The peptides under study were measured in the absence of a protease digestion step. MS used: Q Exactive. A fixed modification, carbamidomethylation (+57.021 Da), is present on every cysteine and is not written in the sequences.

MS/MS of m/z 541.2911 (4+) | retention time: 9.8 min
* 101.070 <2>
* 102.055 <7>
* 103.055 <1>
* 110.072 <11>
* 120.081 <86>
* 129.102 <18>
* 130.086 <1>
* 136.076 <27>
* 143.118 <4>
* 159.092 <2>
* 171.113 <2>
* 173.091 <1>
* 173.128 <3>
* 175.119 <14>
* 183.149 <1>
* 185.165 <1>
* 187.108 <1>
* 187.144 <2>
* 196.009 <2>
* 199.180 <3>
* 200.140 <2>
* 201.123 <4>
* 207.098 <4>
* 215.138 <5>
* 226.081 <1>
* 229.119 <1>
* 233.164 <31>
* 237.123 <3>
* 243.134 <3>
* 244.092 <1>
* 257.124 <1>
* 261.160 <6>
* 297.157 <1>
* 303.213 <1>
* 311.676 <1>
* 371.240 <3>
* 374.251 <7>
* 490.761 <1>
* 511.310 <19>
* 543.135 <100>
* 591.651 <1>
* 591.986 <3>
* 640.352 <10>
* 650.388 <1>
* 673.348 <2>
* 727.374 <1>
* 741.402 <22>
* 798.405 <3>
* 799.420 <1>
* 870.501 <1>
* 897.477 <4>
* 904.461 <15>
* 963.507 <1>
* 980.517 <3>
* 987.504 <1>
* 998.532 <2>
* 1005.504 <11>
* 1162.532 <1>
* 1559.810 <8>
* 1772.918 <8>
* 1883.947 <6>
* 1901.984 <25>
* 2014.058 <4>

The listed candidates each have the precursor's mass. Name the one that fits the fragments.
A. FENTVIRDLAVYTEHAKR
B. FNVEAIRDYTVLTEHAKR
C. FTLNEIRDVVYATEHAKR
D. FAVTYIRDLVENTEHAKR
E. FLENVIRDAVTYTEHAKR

Option E.

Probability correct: 0.99
Assignments: 102.055 Imm-E; 110.072 Imm-H; 120.081 Imm-F; 136.076 Imm-Y; 143.118 internal-AV-CO; 171.113 internal-AV; 173.128 internal-VT-CO; 175.119 y1; 200.140 internal-AK; 201.123 internal-VT; 215.138 internal-LE-CO; 226.081 internal-EN-H2O; 233.164 a2; 243.134 internal-LE; 244.092 internal-EN; 261.160 b2; 303.213 y2; 311.676 y5-H2O 2+; 374.251 y3; 511.310 y4; 591.651 y15 3+; 640.352 y5; 741.402 y6; 904.461 y7; 987.504 y8-H2O; 1005.504 y8; 1559.810 y13; 1772.918 y15; 1883.947 y16-H2O; 1901.984 y16